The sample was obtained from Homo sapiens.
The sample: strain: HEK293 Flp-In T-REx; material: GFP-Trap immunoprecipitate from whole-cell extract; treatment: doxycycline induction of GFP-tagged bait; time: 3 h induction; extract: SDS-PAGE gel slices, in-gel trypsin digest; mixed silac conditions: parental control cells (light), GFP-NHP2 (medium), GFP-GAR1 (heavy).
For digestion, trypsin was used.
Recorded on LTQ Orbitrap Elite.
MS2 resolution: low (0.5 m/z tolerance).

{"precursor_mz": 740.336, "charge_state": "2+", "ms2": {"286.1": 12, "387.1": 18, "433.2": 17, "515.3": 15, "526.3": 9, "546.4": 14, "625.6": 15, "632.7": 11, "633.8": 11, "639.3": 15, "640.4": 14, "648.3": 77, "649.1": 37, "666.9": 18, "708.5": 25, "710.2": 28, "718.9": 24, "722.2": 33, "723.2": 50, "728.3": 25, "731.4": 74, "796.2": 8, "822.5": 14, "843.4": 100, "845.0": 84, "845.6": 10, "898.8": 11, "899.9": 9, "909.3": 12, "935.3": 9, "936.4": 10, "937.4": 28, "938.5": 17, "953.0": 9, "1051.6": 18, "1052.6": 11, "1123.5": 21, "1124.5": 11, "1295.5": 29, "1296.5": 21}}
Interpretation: AIGDGEDEM(ox)LFTR(+10) - 0.99
Monoisotopic mass: 1478.6587 Da
Bonds covered: 7 of 12
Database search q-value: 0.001
Organism: Homo sapiens
Neutral mass: 1478.657 Da
Explained peaks: [(286.1, "y2"), (433.2, "y3"), (546.4, "y4"), (822.5, "y6"), (937.4, "y7"), (1123.5, "y9"), (648.3, "y11^2"), (639.3, "y11-H2O^2"), (515.3, "a6"), (1295.5, "y11 or b12"), (731.4, "precursor-H2O^2"), (938.5, "y7 isotope"), (1124.5, "y9 isotope")]